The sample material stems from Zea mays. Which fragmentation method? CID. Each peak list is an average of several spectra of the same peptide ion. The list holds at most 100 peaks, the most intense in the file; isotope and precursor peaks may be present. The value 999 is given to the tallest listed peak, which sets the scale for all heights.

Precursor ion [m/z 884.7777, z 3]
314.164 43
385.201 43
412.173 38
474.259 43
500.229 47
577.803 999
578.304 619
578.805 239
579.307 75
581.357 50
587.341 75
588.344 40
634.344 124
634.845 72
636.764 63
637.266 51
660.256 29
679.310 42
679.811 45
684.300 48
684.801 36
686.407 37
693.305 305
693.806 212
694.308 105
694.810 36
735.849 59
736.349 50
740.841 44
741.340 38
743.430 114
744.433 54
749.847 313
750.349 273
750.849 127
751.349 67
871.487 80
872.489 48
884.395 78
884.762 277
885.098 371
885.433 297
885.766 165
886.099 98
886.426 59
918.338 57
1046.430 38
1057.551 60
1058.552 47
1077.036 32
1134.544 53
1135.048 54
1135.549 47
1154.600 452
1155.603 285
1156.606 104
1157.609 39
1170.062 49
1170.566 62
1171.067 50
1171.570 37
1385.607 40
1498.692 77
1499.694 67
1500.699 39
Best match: EALADC[+57.0215]EEKPEIIPGEQGVIEVAR
Confidence: 0.99
Also possible: -
PTMs: carbamidomethylation on C6
Elemental formula: C113H186N30O41S
Calculated mass: 2651.3112 Da
Share of listed intensity explained: 94%
Bond coverage: 15 of 23
Peaks accounted for: 314.164 [b3]; 385.201 [b4]; 412.173 [int. PGEQ]; 474.259 [y4]; 500.229 [b5]; 577.803 [y11²⁺]; 578.304 [y11²⁺+i]; 578.805 [y11²⁺+2i]; 579.307 [y11²⁺+3i]; 587.341 [y5]; 588.344 [y5+i]; 634.344 [y12²⁺]; 634.845 [y12²⁺+i]; 636.764 [b11²⁺]; 637.266 [b11²⁺+i]; 660.256 [b6]; 684.300 [b12-H2O²⁺]; 684.801 [b12-H2O²⁺+i]; 686.407 [y6]; 693.305 [b12²⁺]; 693.806 [b12²⁺+i]; 694.308 [b12²⁺+2i]; 694.810 [b12²⁺+3i]; 740.841 [b13-H2O²⁺]; 741.340 [b13-H2O²⁺+i]; 743.430 [y7]; 744.433 [y7+i]; 749.847 [b13²⁺]; 750.349 [b13²⁺+i]; 750.849 [b13²⁺+2i]; 751.349 [b13²⁺+3i]; 871.487 [y8]; 872.489 [y8+i]; 884.762 [parent³⁺]; 885.098 [parent³⁺+i]; 885.433 [parent³⁺+2i]; 885.766 [parent³⁺+3i]; 918.338 [b8]; 1046.430 [b9]; 1057.551 [y10]; 1058.552 [y10+i]; 1077.036 [y19²⁺]; 1134.544 [y20²⁺]; 1135.048 [y20²⁺+i]; 1135.549 [y20²⁺+2i]; 1154.600 [y11]; 1155.603 [y11+i]; 1156.606 [y11+2i]; 1157.609 [y11+3i]; 1170.062 [y21²⁺]; 1170.566 [y21²⁺+i]; 1171.067 [y21²⁺+2i]; 1171.570 [y21²⁺+3i]; 1385.607 [b12]; 1498.692 [b13]; 1499.694 [b13+i]; 1500.699 [b13+2i]